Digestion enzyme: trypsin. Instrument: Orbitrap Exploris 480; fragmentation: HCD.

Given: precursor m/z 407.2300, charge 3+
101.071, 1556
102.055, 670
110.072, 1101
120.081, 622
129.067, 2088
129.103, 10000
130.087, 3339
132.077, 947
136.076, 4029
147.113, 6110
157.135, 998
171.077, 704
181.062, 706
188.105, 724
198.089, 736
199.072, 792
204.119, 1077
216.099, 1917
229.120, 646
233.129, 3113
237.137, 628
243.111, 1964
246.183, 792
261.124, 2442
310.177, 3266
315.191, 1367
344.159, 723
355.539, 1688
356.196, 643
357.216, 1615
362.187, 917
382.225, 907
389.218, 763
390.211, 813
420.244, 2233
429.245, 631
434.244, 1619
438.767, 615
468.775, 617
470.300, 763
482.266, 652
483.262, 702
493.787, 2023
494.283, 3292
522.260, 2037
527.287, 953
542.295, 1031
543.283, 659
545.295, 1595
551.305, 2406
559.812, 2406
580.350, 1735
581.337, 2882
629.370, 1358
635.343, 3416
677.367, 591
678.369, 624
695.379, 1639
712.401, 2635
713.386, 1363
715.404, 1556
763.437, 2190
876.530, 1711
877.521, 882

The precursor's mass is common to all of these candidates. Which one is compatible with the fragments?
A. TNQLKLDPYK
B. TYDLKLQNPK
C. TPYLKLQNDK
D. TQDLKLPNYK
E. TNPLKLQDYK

Select A (TNQLKLDPYK).

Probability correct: 99%
Peak annotations:
101.071,immonium Q
129.103,y1-H2O
130.087,y1-NH3
136.076,immonium Y
147.113,y1
188.105,a2
198.089,b2-H2O
199.072,b2-NH3
204.119,y3²⁺
216.099,b2
229.120,int. LD
233.129,int. PY-CO
243.111,int. NQ
261.124,int. PY
310.177,y2
344.159,b3
356.196,int. NQL
357.216,int. KLD
382.225,y6²⁺
389.218,y3-H2O
390.211,y3-NH3
438.767,y7²⁺
470.300,int. LKLD
493.787,y8-H2O²⁺
494.283,y8-NH3²⁺
522.260,y4
551.305,y9-NH3²⁺
559.812,y9²⁺
635.343,y5
763.437,y6
876.530,y7